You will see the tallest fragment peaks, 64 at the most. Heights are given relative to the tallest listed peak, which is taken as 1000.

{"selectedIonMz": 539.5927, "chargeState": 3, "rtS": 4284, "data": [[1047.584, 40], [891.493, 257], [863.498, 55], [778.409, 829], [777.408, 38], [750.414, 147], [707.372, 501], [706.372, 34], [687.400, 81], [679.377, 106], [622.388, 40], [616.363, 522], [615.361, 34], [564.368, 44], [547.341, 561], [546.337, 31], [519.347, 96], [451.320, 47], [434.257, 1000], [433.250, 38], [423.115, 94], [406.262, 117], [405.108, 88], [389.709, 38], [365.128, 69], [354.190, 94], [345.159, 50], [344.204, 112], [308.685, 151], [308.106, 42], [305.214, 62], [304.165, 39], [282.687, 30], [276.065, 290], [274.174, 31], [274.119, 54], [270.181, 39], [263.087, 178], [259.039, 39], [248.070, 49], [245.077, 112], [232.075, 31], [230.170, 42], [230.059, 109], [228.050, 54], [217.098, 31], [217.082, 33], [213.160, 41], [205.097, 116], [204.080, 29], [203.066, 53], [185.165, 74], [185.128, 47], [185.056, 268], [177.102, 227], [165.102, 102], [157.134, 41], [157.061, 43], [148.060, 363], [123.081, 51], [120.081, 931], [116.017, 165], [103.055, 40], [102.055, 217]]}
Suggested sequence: (+304.21)-EIC(+57.02)ALVGFC(+57.02)DE, high, 99%
Chemical formula: C63[13C]7H110N14[15N]2O23S2
Calculated monoisotopic mass: 1615.7547 Da
Error: +1.0 ppm
Explained intensity: 74%
Cleavages seen: 9 of 10
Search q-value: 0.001
Protein: Prosaposin (PSAP, P07602)
Residues: 263-273
Precursor neutral mass: 1615.756 Da
Order taken from the database: V6-G7
Marked peaks:
434.26 → b_1
120.08 → imm(F)
778.41 → b_4
547.34 → b_2
707.37 → b_3
148.06 → y_1
276.07 → internal C(+57.02)D
891.49 → b_5
177.10 → internal GF-CO
102.06 → imm(E)
263.09 → y_2
750.41 → a_4
406.26 → a_1
205.10 → internal GF
245.08 → y_2-H2O
679.38 → a_3
519.35 → a_2
423.12 → y_3
405.11 → y_3-H2O
185.17 → internal LV-CO
365.13 → internal GFC(+57.02)
305.21 → whole tag
863.50 → a_5
345.16 → internal IC(+57.02)A
248.07 → internal C(+57.02)D-CO
185.13 → internal AL
308.11 → internal FC(+57.02)
157.13 → internal AL-CO
213.16 → internal LV
1047.58 → b_7
270.18 → internal LVG
304.17 → internal VGF
232.08 → internal C(+57.02)A
204.08 → internal C(+57.02)A-CO

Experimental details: Sample source (organism): Homo sapiens. PC3 cells treated with gemfibrozil or DMSO, heat-challenged at several temperatures, soluble proteins digested, TMT16 labelled and pooled per temperature, fractionated offline, analysed on a Q Exactive. The peptides come from proteins digested with trypsin. The spectra come from Q Exactive, and fragmentation was by HCD.